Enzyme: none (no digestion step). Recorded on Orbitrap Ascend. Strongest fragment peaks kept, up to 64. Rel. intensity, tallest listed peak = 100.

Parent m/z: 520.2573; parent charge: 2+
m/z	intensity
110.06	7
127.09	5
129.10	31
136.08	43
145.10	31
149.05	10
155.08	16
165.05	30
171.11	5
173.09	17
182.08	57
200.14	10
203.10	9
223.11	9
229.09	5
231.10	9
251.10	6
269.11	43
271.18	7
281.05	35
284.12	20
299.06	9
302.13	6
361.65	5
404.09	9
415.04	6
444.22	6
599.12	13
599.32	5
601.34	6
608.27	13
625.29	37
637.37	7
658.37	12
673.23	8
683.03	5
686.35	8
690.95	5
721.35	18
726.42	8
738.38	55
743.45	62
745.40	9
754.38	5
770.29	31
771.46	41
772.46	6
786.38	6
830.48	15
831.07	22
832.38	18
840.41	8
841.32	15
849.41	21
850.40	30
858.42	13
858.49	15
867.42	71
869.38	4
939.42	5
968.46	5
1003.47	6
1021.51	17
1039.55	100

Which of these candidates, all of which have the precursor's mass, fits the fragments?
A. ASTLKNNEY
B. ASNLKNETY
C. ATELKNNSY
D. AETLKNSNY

The answer is C.

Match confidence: 0.99
Peak labels: imm Y 136.08, a(2) 145.10, b(2)-H2O 155.08, b(2) 173.09, y(1) 182.08, TE-CO internal 203.10, NN internal 229.09, TE internal 231.10, y(2)-H2O 251.10, y(2) 269.11, b(3)-H2O 284.12, b(3) 302.13, KNNS internal 444.22, y(5)-NH3 608.27, y(5) 625.29, y(6)-NH3 721.35, y(6) 738.38, b(7)-NH3 754.38, b(8)-H2O 840.41, y(7)-H2O 849.41, y(7)-NH3 850.40, y(7) 867.42, y(8) 968.46